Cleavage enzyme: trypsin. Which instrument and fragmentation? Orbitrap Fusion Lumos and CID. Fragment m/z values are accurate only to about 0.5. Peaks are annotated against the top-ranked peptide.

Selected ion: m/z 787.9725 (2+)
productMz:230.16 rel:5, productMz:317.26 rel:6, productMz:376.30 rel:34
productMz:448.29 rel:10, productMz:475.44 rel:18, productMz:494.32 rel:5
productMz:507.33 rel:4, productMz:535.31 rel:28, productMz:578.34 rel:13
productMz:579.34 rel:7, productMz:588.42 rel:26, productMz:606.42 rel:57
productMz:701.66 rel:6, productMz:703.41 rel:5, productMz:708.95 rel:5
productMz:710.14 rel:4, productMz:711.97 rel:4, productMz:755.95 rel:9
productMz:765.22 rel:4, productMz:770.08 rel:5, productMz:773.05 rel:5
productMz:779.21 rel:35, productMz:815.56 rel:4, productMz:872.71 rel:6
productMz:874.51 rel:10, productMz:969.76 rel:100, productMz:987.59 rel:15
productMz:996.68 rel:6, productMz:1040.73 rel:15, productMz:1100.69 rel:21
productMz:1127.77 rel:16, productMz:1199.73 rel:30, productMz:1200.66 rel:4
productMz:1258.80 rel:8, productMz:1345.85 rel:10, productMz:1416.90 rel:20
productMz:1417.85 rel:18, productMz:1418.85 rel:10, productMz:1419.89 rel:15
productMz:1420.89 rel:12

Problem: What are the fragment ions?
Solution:
317.26 → b(1)
376.30 → y(1)
448.29 → b(2)
475.44 → y(2)
507.33 → a(3)
535.31 → b(3)
578.34 → a(4)
588.42 → b(4)-H2O or y(3)
606.42 → b(4)
701.66 → y(4)
703.41 → b(5)
779.21 → parent-H2O 2+
815.56 → y(5)
872.71 → y(6)
874.51 → b(7)
969.76 → y(7)
987.59 → b(8)
1040.73 → y(8)
1100.69 → b(9)
1127.77 → y(9)
1199.73 → b(10)
1200.66 → b(10) iso1
1258.80 → y(10)

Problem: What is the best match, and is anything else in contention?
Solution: [TMT6plex]-SMSAPGNLLVK[TMT6plex] (0.99)